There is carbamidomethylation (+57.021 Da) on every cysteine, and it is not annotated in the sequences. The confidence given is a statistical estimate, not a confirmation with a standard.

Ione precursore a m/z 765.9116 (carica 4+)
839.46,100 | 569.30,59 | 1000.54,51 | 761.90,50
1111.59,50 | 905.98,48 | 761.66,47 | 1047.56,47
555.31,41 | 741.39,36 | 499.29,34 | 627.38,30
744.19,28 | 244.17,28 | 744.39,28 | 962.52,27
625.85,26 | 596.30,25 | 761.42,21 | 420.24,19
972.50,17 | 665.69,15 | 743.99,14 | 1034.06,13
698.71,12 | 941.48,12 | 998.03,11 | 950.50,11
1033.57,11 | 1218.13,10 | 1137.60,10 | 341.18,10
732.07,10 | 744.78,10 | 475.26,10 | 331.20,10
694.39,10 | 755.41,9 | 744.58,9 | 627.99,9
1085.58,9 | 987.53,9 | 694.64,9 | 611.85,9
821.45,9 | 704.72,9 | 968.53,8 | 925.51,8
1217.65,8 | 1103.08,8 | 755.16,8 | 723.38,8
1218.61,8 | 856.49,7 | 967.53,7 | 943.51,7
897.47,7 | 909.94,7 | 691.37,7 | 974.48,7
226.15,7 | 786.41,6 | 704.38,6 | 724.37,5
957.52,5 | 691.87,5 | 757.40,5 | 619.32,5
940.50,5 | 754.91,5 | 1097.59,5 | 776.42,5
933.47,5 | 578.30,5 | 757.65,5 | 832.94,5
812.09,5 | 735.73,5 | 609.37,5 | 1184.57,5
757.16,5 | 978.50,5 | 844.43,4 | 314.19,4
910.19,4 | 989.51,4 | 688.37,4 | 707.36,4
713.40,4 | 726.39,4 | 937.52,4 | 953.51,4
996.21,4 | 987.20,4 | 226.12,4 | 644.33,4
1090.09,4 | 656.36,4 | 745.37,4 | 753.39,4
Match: TADSLRVLSGHLMQTRDLVQPDKPASPK
Chance of being right: 0.99
Calculated mass: 3059.6186 Da
Mass error: -0.4 ppm
Intensity explained: 69%
Source protein: Zinc finger CCCH domain-containing protein 14 (ZC3H14, Q6PJT7)
Protein's organism: Homo sapiens
Assignments: [(244.17, "y2"), (331.20, "y3"), (499.29, "y5"), (627.38, "y6"), (314.19, "y6^2"), (839.46, "y8"), (420.24, "y8^2"), (967.53, "y9"), (776.42, "y14^2"), (905.98, "y16^2"), (962.52, "y17^2"), (1103.08, "y20^2"), (735.73, "y20^3"), (987.20, "y27^3"), (644.33, "b6"), (856.49, "b8"), (943.51, "b9"), (1000.54, "b10"), (1137.60, "b11"), (569.30, "b11^2"), (625.85, "b12^2"), (691.37, "b13^2"), (755.41, "b14^2"), (941.48, "b17^2"), (627.99, "b17^3"), (998.03, "b18^2"), (665.69, "b18^3"), (1047.56, "b19^2"), (698.71, "b19^3"), (1111.59, "b20^2"), (741.39, "b20^3"), (812.09, "b22^3"), (226.15, "y2-H2O"), (609.37, "y6-H2O"), (821.45, "y8-H2O"), (950.50, "y9-NH3"), (475.26, "y9-H2O^2"), (897.47, "y16-NH3^2"), (953.51, "y17-H2O^2"), (925.51, "b9-H2O"), (989.51, "b18-NH3^2"), (761.42, "parent-H2O^4"), (761.66, "parent-NH3^4"), (226.12, "int QP"), (341.18, "int PDK"), (596.30, "int PDKPAS"), (761.90, "parent-NH3^4 13C"), (968.53, "y9 13C"), (987.53, "y27^3 13C")]

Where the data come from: The material is from Homo sapiens. Sample details: strain: U2OS; treatment: untreated; time: 0 h; extract: His10-SUMO-2 conjugate purification (denaturing). Proteins were subjected to digestion with trypsin. The spectra were recorded with HCD fragmentation.